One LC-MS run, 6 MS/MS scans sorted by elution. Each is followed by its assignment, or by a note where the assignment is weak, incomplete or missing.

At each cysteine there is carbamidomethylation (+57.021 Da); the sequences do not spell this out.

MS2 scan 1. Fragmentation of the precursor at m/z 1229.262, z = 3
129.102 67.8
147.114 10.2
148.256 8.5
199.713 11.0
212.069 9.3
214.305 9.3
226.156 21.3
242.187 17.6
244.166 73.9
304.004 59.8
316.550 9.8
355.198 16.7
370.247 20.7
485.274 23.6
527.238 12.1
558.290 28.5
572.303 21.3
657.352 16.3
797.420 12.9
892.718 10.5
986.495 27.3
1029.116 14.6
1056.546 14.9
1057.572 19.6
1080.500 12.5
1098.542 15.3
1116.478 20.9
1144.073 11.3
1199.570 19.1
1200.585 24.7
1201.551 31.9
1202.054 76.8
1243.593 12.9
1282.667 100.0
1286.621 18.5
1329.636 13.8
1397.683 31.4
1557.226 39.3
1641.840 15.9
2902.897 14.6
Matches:
#1 IKQDSPQTEATSPKESQDSTQDPEATQVVNAEPK with an M+2 precursor (0.55)
#2 IKQDSPQTEATSPKESQ(+0.98)DSTQDPEATQVVNAEPK with an M+1 precursor (0.25)
A deamidated peptide is hard to tell from a heavier isotope of the unmodified one.
Protein: Translation initiation factor IF-2 (infB, A0AAI8MKP0)
Observed mass: 3684.764 Da (M+2 peak)
Marked peaks (top candidate):
- 129.10: y1-H2O+
- 147.11: y1+
- 226.16: y2-H2O+
- 242.19: b2+
- 244.17: y2+
- 355.20: y3-H2O+
- 370.25: b3+
- 485.27: b4+
- 558.29: y5+
- 572.30: b5+
- 657.35: y6+
- 797.42: b7+
- 1098.54: b10+
- 1199.57: b11+
- 1201.55: b22++
- 1202.05: b22++ 13C
- 1282.67: y12+
- 1286.62: b12+
- 1397.68: y13+

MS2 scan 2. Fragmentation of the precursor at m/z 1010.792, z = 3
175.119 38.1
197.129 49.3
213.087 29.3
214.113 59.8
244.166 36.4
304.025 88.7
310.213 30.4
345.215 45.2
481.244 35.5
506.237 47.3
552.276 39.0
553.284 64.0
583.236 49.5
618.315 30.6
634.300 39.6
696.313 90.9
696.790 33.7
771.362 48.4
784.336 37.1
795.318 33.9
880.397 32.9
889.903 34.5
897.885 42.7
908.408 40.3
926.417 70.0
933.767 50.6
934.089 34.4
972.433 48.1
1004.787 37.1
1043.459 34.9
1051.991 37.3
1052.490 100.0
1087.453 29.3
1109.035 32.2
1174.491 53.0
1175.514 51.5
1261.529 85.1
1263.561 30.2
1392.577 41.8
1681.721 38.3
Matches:
#1 ETPSTCHIPVIINSSMSSDSNHQMAER with an M+2 precursor (0.75)
#2 ETPSTCHIPVIIN(+0.98)SSMSSDSNHQMAER with an M+1 precursor (0.15)
A deamidated peptide is hard to tell from a heavier isotope of the unmodified one.
Observed mass: 3029.354 Da (M+2 peak)
Marked peaks (top candidate):
- 175.12: y1+
- 197.13: int(PV)
- 213.09: b2-H2O+
- 310.21: int(IPV)
- 506.24: y4+
- 583.24: int(PSTCH)
- 618.32: b11++
- 634.30: y5+
- 696.31: int(PSTCHI)
- 696.79: y12++
- 771.36: y6+
- 795.32: b7-H2O+
- 908.41: b8-H2O+
- 926.42: b8+
- 972.43: y8+
- 1043.46: y19-NH3++
- 1051.99: y19++
- 1052.49: y19++ 13C
- 1087.45: y9+
- 1174.49: y10+
- 1261.53: y11+
- 1392.58: y12+

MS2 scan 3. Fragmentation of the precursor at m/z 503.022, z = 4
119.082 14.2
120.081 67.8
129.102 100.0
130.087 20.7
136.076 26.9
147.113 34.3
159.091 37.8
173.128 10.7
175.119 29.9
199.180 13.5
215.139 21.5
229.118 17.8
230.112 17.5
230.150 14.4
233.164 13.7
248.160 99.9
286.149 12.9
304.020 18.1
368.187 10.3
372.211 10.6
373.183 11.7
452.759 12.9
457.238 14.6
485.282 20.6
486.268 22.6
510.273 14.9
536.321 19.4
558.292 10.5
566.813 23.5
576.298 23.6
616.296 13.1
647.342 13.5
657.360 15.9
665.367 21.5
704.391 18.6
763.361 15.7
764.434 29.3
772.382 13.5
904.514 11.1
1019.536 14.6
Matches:
#1 TQKEEFLLDSLKNVDTK with an M+1 precursor (0.99)
Calculated monoisotopic mass: 2007.0524 Da
Bond coverage: 10 of 16
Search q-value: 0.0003
Protein: ATP synthase subunit delta (atpH, A0AAI8MMW3)
Observed mass: 2008.059 Da (M+1 peak)
Marked peaks:
- 120.08: imm. F
- 129.10: y1-H2O+
- 130.09: y1-NH3+
- 147.11: y1+
- 229.12: int(LD)
- 230.11: b2+
- 230.15: y2-H2O+
- 248.16: y2+
- 373.18: b6-H2O++
- 452.76: y8++
- 457.24: int(KNVD)
- 486.27: b8-H2O++
- 510.27: y9++
- 558.29: y5-H2O+
- 566.81: y10++
- 576.30: y5+
- 616.30: b5+
- 704.39: y6+
- 763.36: b6+
- 904.51: y8+
- 1019.54: y9+

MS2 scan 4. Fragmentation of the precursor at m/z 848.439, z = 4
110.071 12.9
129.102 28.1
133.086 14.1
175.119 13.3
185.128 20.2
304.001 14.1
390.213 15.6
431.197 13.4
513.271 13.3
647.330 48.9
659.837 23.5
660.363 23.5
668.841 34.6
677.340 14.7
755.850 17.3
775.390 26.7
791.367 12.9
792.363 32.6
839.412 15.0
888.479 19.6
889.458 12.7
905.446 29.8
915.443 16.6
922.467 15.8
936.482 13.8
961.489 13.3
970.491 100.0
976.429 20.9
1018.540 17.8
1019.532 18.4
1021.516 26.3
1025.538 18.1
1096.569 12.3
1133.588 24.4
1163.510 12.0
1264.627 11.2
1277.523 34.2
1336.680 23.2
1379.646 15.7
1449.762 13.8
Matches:
#1 ELKHGLEEITADIPGTKETETAHLDESGIVR with an M+2 precursor (0.90)
Calculated monoisotopic mass: 3387.7158 Da
Bond coverage: 9 of 30
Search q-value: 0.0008
Protein: Multifunctional fusion protein (rpoB, A0ABN0B7Z4)
Observed mass: 3389.727 Da (M+2 peak)
Marked peaks:
- 110.07: imm. H
- 175.12: y1+
- 513.27: y9++
- 647.33: y18+++
- 659.84: b12-H2O++
- 660.36: y6+
- 668.84: b12++
- 775.39: y7+
- 888.48: y8+
- 936.48: b8+
- 961.49: y18-H2O++
- 970.49: y18++
- 1025.54: y9+
- 1096.57: y10+
- 1133.59: b10-NH3+
- 1336.68: b12+
- 1449.76: b13+

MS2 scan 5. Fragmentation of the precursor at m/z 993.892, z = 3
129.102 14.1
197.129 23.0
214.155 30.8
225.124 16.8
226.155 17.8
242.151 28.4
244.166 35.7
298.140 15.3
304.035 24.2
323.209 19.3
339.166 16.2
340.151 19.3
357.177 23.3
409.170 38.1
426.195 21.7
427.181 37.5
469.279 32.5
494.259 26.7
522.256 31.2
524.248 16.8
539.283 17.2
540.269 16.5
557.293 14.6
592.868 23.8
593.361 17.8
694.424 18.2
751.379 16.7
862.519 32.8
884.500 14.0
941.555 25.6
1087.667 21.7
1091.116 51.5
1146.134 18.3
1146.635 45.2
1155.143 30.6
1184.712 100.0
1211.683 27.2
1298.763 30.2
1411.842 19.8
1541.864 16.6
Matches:
#1 QLDSLLQGQN(+0.98)LNLEINPPKPAPKPQPK with an M+1 precursor (0.35)
#2 QLDSLLQGQNLN(+0.98)LEINPPKPAPKPQPK with an M+1 precursor (0.30)
#3 QLDSLLQGQ(+0.98)NLNLEINPPKPAPKPQPK with an M+1 precursor (0.10)
#4 QLDSLLQGQNLNLEINPPKPAPKPQPK with an M+2 precursor (0.10)
A deamidated peptide is hard to tell from a heavier isotope of the unmodified one.
Observed mass: 2978.654 Da (M+1 peak)
Marked peaks (top candidate):
- 129.10: y1-H2O+
- 214.16: a2+
- 225.12: b2-NH3+
- 226.16: y2-H2O+
- 242.15: b2+
- 244.17: y2+
- 323.21: int(PPK)
- 339.17: b3-H2O+
- 340.15: b3-NH3+
- 357.18: b3+
- 426.20: b4-H2O+
- 427.18: b4-NH3+
- 469.28: y4+
- 539.28: b5-H2O+
- 540.27: b5-NH3+
- 557.29: b5+
- 592.87: y11++
- 694.42: y6+
- 862.52: y8+
- 884.50: y16++
- 1087.67: y10+
- 1091.12: y20++
- 1146.13: y21-H2O++
- 1146.64: y21-NH3++
- 1155.14: y21++
- 1184.71: y11+
- 1211.68: y22++
- 1298.76: y12+
- 1411.84: y13+

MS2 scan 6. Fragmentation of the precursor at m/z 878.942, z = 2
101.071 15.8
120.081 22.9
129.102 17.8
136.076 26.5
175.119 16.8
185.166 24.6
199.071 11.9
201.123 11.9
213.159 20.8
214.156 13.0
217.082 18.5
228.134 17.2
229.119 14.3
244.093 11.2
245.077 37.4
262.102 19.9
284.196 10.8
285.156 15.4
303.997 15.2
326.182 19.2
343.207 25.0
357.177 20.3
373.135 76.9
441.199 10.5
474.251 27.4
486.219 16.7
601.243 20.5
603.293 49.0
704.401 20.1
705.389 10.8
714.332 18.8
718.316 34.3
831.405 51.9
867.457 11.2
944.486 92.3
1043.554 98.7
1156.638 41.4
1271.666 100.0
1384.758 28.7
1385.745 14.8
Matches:
#1 N(+0.98)EQIDIVIIDEMPAR (0.95)
Calculated monoisotopic mass: 1755.8713 Da
Bond coverage: 12 of 14
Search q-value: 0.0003
Observed mass: 1755.869 Da
Marked peaks:
- 101.07: imm. Q
- 175.12: y1+
- 185.17: int(IV-CO)
- 201.12: int(ID-CO)
- 213.16: int(IV)
- 217.08: a2+
- 229.12: int(ID)
- 245.08: b2+
- 326.18: y3-NH3+
- 343.21: y3+
- 357.18: int(QID)
- 373.14: b3+
- 474.25: y4+
- 486.22: b4+
- 601.24: b5+
- 603.29: y5+
- 714.33: b6+
- 718.32: y6+
- 831.41: y7+
- 944.49: y8+
- 1043.55: y9+
- 1156.64: y10+
- 1271.67: y11+
- 1384.76: y12+

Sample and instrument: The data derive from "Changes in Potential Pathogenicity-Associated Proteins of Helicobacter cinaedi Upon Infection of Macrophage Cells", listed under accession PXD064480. The sample was prepared from Helicobacter cinaedi CCUG 18818 = ATCC BAA-847. Sample conditions: strain: ATCC BAA-847. The proteins were cleaved with trypsin. Instrument for these spectra: Q Exactive HF.